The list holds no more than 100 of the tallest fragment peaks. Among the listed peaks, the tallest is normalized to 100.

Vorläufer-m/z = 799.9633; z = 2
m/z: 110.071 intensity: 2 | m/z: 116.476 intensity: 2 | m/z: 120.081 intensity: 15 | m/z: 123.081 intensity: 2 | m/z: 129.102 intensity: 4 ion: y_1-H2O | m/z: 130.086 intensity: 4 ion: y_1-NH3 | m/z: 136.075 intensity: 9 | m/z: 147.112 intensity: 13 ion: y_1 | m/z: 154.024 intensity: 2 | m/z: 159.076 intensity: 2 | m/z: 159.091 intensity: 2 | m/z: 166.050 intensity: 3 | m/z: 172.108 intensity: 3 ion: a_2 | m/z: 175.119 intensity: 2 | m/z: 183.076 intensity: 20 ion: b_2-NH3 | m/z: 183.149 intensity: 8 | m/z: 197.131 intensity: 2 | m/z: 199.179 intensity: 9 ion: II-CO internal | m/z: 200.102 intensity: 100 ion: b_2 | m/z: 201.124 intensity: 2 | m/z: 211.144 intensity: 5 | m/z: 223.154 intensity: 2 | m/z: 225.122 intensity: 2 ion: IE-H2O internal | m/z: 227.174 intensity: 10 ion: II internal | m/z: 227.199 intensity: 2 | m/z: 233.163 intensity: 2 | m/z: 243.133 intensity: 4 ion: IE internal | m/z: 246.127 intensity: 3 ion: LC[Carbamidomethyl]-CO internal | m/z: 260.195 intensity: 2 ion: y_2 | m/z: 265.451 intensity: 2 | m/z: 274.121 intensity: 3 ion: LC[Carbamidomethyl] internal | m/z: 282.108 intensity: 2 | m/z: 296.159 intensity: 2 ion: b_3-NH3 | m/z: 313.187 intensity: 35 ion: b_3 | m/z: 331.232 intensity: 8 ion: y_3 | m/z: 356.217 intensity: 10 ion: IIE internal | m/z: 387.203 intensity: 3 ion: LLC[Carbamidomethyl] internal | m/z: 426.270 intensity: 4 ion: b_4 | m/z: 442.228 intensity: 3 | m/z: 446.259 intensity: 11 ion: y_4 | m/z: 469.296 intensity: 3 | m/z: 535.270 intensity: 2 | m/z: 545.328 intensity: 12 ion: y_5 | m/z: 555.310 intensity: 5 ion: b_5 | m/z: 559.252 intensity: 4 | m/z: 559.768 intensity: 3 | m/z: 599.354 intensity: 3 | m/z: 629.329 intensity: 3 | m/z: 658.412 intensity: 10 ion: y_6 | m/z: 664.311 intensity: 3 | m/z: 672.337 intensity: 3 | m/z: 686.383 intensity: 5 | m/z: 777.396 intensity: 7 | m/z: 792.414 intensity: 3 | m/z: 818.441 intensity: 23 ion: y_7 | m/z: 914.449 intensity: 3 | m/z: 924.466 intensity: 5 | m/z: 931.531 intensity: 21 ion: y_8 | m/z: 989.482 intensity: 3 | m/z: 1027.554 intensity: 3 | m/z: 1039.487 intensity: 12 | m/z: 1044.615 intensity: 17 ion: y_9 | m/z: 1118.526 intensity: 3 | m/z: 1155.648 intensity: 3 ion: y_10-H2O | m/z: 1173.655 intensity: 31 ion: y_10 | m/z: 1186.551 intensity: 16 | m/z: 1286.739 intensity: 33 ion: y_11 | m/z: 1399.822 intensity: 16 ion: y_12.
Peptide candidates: {"AQIIELLC[Carbamidomethyl]IVDALK": 0.99}
Molecular formula: C72H127N17O21S
Mass error: +0.5 ppm
Protein match: CD2-associated protein (Cd2ap, Q9JLQ0)
Taxon: Mus musculus
Order not shown by the fragments: A1-Q2

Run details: The sample was obtained from Mus musculus. The sample: strain: Pkd1 flox/flox; Pax8rtTA; TetOCre; material: primary kidney cell culture; extract: anti-Anks3 immunoprecipitate, 75 kDa gel band. Proteolysis was carried out with trypsin. Spectra from Q Exactive Plus.